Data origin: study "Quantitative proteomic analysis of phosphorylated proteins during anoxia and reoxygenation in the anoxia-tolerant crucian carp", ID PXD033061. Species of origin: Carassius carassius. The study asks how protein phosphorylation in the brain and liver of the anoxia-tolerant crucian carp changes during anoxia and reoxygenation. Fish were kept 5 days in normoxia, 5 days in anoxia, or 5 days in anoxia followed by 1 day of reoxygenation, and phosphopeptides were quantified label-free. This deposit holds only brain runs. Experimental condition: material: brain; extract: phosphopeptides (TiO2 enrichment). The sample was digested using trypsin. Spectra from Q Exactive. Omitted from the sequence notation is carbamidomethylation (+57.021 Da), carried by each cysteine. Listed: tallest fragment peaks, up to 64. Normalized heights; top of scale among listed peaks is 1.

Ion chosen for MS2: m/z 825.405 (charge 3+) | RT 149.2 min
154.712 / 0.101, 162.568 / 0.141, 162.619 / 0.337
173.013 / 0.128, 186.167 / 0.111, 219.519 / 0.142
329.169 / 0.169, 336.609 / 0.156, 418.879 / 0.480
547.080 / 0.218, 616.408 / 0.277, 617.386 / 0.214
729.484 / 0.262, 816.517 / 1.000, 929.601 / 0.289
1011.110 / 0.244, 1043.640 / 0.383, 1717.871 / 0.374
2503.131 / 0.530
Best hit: AKEVAEVS[+79.9663]PMS[+79.9663]AANLSIAVVTVK (tentative, 60%); alternatively anything else (tentative, 40%)
Matched peaks: {"616.408": "y6+", "729.484": "y7+", "816.517": "y8+", "929.601": "y9+", "1043.640": "y10+"}